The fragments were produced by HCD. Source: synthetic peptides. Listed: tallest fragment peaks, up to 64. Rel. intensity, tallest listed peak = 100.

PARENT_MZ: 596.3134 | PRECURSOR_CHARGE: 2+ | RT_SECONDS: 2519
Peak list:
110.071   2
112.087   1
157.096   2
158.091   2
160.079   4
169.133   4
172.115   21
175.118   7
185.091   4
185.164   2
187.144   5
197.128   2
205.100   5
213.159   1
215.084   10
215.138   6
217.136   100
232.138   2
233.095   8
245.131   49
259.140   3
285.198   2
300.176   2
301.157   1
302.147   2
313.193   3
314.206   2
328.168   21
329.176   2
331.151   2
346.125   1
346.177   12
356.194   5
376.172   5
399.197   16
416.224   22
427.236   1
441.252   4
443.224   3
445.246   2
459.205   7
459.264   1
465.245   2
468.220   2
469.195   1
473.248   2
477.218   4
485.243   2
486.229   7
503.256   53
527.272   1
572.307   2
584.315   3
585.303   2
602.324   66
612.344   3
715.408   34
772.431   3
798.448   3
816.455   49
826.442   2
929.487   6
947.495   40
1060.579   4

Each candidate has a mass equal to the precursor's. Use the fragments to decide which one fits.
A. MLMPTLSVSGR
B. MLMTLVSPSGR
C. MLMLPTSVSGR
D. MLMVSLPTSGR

MLMTLVSPSGR, option B. A count of matched b and y ions gives 7 for A, 12 for B, 7 for C and 8 for D.

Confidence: 0.99
Fragment assignments: 217.136 a2 | 602.324 y6 | 503.256 y5 | 245.131 b2 | 816.455 y8 | 947.495 y9 | 715.408 y7 | 416.224 y4 | 328.168 internal LMT-H2O | 399.197 y4-NH3 | 346.177 internal LMT | 215.084 internal MT-H2O | 233.095 internal MT | 459.205 b4-H2O | 486.229 y5-NH3 | 175.118 y1 | 929.487 y9-H2O | 215.138 internal TL | 376.172 b3 | 205.100 internal MT-CO | 187.144 internal TL-CO | 1060.579 y10 | 477.218 b4 | 185.091 internal SP | 584.315 y6-H2O | 798.448 y8-H2O | 302.147 y3-NH3 | 185.164 internal LV-CO | 197.128 internal TL-H2O | 585.303 y6-NH3 | 445.246 internal MTLV | 158.091 y1-NH3 | 314.206 internal TLV | 465.245 y9-H2O^2+ | 232.138 y2 | 157.096 internal SP-CO | 485.243 y5-H2O | 213.159 internal LV | 301.157 y3-H2O | 112.087 R-NH3 immonium | 459.264 internal LMTL